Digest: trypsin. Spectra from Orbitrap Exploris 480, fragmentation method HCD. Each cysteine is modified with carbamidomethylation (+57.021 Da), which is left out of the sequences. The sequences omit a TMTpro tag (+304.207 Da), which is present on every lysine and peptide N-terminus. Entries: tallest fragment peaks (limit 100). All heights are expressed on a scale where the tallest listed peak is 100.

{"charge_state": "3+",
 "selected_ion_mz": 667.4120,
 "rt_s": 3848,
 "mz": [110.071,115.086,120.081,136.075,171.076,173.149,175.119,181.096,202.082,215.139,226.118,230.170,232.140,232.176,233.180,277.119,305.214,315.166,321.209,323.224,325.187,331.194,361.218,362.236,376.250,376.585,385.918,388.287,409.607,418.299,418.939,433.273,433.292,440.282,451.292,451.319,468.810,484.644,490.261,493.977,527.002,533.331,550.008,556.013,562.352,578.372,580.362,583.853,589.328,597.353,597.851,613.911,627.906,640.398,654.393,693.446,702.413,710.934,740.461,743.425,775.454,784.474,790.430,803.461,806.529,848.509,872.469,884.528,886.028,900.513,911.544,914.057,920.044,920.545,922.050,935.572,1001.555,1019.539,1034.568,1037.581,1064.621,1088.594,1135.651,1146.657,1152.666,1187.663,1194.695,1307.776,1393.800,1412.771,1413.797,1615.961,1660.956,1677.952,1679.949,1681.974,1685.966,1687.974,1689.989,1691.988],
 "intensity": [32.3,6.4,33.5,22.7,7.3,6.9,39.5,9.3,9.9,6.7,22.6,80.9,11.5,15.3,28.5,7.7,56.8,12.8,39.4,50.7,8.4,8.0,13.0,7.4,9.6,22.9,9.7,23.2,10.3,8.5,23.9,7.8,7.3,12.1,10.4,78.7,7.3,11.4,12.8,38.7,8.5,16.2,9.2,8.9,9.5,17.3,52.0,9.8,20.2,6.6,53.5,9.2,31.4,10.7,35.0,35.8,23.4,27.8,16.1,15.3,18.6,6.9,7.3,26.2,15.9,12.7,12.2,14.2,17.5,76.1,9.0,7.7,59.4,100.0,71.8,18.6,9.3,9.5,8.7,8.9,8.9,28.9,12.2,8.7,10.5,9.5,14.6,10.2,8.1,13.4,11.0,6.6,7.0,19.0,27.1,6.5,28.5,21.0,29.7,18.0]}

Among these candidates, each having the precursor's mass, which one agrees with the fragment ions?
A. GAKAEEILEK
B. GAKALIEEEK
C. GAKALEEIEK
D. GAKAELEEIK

GAKAEEILEK, labeled A.

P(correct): 0.99
Explained peaks:
305.21,whole tag
362.24,b1
433.27,b2
433.29,b3++
451.32,y1
468.81,b4++
533.33,b5++
562.35,y2-H2O
580.36,y2
597.85,b6++
654.39,b7++
693.45,y3
710.93,b8++
775.45,b9++
784.47,y8++
806.53,y4
935.57,y5
1064.62,y6
1135.65,y7
1194.70,b6
1307.78,b7